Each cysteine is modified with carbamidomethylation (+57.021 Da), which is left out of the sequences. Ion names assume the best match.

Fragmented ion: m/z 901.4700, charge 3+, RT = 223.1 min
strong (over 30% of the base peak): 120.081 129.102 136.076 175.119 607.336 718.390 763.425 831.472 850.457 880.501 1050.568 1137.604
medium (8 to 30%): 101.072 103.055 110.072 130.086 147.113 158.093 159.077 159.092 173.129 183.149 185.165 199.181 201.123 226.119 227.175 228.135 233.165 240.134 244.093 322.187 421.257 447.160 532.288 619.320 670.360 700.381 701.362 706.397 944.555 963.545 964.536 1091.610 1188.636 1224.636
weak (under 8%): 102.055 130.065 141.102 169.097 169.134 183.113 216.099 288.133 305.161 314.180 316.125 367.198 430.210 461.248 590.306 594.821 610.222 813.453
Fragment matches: 175.119 [y1], 322.187 [y2], 421.257 [y3], 607.336 [y4], 706.397 [y5], 763.425 [y6], 850.457 [y7], 963.545 [y8], 1050.568 [y9], 1137.604 [y10], 1224.636 [y11], 314.180 [b3], 461.248 [b4], 532.288 [b5], 619.320 [b6], 718.390 [b7], 831.472 [b8], 944.555 [b9], 158.093 [y1-17], 305.161 [y2-17], 590.306 [y4-17], 226.119 [b2-17], 700.381 [b7-18], 701.362 [b7-17], 813.453 [b8-18], 159.077 [int(AS)], 173.129 [int(SI-28)], 183.113 [int(SI-18)], 199.181 [int(IL-28)], 201.123 [int(SI)], 216.099 [int(TN)], 227.175 [int(IL)], 430.210 [int(SGVW)], 120.081 [immonium F], 159.092 [immonium W]
First choice: KNAFASVILFGTNN[+0.9840]SSSISGVWVFR (prob. 50%) or KNAFASVILFGTN[+0.9840]NSSSISGVWVFR (prob. 45%)
Protein: Elongation factor 1-gamma (EEF1G, P26641) | Location: 354-378 | Precursor neutral mass: 2701.388 Da

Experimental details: The biological source of the sample is Homo sapiens. The sample: material: primary fibroblasts; treatment: untreated control; extract: cytoplasmic fraction; method: LC-MS/MS data-dependent, Q Exactive, label-free. Protease used: trypsin. Fragmentation | HCD.